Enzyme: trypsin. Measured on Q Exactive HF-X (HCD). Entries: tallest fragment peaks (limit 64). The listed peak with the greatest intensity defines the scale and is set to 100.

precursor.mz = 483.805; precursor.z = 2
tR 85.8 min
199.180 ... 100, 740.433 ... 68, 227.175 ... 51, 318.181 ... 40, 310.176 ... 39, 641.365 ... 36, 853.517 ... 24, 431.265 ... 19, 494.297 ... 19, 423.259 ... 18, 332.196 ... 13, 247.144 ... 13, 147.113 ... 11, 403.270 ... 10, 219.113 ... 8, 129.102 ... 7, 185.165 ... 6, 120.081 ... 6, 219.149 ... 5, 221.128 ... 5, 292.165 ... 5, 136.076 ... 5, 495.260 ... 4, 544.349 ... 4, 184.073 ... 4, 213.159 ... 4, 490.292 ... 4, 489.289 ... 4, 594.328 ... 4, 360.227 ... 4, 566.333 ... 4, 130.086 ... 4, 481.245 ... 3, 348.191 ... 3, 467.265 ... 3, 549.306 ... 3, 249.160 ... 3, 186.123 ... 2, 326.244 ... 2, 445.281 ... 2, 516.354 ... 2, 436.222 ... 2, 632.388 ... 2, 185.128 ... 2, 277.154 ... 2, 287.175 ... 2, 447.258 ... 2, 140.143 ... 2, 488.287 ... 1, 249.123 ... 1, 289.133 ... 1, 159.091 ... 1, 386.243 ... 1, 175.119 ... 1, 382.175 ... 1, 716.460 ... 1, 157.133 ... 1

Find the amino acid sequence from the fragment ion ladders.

For the precursor at m/z 483.805 in charge state 2+, the neutral mass is 965.595 Da.

y ions: C-terminus first, starting mass water plus a proton (19.018):
y1 147.113: +128.095 = K
y2 310.176: +163.063 = Y
y3 423.259: +113.083 = L/I
y4 494.297: +71.038 = A
y5 641.365: +147.068 = F
y6 740.433: +99.068 = V
y7 853.517: +113.084 = L/I
Mass difference, last y ion to MH+: 113.09 = L/I

b-ion ladder, read starting at the N-terminus, from a single proton (1.007):
b2 227.175: +226.168 = maybe L/I + L/I
b3 326.244: +99.069 = V
b5 544.349: +218.105 = possibly A + F (order not shown)
Difference between MH+ less water and the last b ion: 404.24 = residues not identified by this step

The assignment is ILVFALYK, and calculation gives its mass as 965.595 Da. The mass differences alone cannot distinguish L from I.

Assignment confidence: 99%
Matched peaks:
147.113 y1
310.176 y2
423.259 y3
494.297 y4
641.365 y5
740.433 y6
853.517 y7
227.175 b2
326.244 b3
544.349 b5
129.102 y1-H2O
130.086 y1-NH3
292.165 y2-H2O
199.180 a2
516.354 a5
157.133 internal-AL-CO
185.128 internal-AL
185.165 internal-LV-CO
213.159 internal-LV
219.113 internal-FA
219.149 internal-VF-CO
247.144 internal-VF
249.160 internal-LY-CO
277.154 internal-LY
318.181 internal-VFA
332.196 internal-FAL
348.191 internal-ALY
360.227 internal-LVF
431.265 internal-LVFA
495.260 internal-FALY
120.081 F immonium
136.076 Y immonium